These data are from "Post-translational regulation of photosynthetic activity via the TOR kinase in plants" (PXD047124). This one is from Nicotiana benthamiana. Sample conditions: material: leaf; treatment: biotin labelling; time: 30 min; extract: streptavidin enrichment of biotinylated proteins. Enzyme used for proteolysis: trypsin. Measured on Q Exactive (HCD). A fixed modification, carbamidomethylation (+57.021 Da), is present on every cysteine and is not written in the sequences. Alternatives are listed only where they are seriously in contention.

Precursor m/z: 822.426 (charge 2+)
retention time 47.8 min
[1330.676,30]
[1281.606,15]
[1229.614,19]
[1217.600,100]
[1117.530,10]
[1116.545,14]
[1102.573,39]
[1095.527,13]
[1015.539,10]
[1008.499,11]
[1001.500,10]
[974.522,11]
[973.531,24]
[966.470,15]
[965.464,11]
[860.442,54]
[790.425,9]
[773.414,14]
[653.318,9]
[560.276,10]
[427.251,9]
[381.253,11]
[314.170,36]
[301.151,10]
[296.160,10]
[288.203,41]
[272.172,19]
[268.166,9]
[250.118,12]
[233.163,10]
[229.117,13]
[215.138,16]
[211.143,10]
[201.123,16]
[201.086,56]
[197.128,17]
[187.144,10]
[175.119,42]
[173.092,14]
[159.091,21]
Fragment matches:
* 175.119 = y1 +R
* 288.203 = y2 +I
* 773.414 = y6
* 860.442 = y7 +S
* 973.531 = y8 +L
* 1102.573 = y9 +E
* 1217.600 = y10 +D
* 1330.676 = y11 +I
* 201.086 = b2 +EA
* 314.170 = b3 +L
* 427.251 = b4 +I
* 296.160 = b3-H2O
* 653.318 = b6-H2O
* 173.092 = a2
* 201.123 = internal-LS
* 229.117 = internal-ID
Suggested sequence: EALIDELSQELDIR, 99%
Calculated monoisotopic mass: 1642.8414 Da; Explained intensity: 63%; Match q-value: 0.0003; Precursor neutral mass: 1642.837 Da